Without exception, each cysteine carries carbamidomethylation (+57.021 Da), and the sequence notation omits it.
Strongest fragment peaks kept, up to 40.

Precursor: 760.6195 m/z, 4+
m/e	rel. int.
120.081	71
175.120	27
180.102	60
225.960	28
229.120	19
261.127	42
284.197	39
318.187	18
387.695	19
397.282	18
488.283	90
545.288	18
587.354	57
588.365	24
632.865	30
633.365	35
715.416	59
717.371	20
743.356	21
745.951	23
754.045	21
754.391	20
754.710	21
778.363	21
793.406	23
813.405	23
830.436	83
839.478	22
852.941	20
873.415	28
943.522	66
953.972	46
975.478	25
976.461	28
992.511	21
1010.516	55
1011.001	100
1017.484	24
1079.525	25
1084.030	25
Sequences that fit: {"LGLLGFLSTGDEHM(+15.99)SGNFGM(+15.99)LDQVEALR": "90%"}
PTMs: oxidation on M14 and oxidation on M20
Monoisotopic mass: 3038.4478 Da
Matched intensity: 40%
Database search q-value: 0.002
Precursor neutral mass: 3038.449 Da
Fragment annotation:
120.081  imm F
175.120  y1
284.197  b3
397.282  b4
488.283  y4
587.354  y5
715.416  y6
813.405  y7-NH3
830.436  y7
873.415  b17^2
943.522  y8

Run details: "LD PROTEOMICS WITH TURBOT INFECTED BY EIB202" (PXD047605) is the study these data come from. In terms of species, the sample is from Scophthalmus maximus. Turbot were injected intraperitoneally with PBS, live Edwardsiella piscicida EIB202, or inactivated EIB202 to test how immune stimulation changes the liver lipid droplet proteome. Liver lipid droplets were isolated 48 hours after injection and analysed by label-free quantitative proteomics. Conditions of this sample: material: liver lipid droplets; time: 48 hours post-injection; treatment: PBS injection (control). Protease used: trypsin. Instrument = Q Exactive HF; fragmentation = HCD.